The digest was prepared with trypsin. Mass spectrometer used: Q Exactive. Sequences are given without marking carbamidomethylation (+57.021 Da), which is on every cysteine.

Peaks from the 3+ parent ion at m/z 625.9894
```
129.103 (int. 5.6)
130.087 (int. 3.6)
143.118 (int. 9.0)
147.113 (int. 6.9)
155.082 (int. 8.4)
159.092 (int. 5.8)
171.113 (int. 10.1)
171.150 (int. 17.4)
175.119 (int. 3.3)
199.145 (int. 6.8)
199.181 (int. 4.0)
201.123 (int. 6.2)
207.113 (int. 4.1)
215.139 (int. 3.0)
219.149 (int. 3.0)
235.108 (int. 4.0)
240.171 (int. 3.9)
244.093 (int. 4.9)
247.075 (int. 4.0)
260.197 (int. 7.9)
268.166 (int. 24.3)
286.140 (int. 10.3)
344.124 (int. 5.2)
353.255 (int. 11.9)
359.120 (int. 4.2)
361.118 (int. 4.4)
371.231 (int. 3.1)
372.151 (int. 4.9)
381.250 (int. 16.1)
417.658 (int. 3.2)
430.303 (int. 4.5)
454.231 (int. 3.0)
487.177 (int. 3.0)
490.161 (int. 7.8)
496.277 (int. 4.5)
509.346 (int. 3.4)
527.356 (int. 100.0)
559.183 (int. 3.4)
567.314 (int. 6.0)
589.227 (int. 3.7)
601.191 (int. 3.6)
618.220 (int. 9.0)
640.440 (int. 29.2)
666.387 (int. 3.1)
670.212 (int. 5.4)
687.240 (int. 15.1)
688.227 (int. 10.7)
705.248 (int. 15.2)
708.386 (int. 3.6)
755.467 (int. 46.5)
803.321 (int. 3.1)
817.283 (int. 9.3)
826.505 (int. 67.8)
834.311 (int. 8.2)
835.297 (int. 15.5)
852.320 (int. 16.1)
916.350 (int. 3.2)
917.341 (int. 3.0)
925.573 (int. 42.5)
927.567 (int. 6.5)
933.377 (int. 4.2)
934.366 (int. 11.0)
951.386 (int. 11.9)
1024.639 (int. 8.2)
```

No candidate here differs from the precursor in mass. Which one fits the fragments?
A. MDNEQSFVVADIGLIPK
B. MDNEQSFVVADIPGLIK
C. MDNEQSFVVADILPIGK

B, peptide MDNEQSFVVADIPGLIK. The b and y ion matches total 14 for A, 16 for B and 14 for C.

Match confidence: firm, 99%
Fragment matches: 129.103 y1-H2O, 130.087 y1-NH3, 143.118 internal VA-CO, 147.113 y1, 155.082 internal PG, 171.113 internal VA, 171.150 internal VV-CO, 199.145 internal VV, 207.113 internal SF-CO, 235.108 internal SF, 244.093 internal NE, 247.075 b2, 260.197 y2, 268.166 internal IPG, 286.140 internal VAD, 359.120 internal DNE, 361.118 b3, 372.151 internal NEQ, 381.250 internal IPGL, 430.303 y4, 487.177 internal DNEQ, 490.161 b4, 527.356 y5, 601.191 b5-NH3, 618.220 b5, 640.440 y6, 687.240 b6-H2O, 688.227 b6-NH3, 705.248 b6, 755.467 y7, 826.505 y8, 834.311 b7-H2O, 835.297 b7-NH3, 852.320 b7, 925.573 y9, 933.377 b8-H2O, 934.366 b8-NH3, 951.386 b8, 1024.639 y10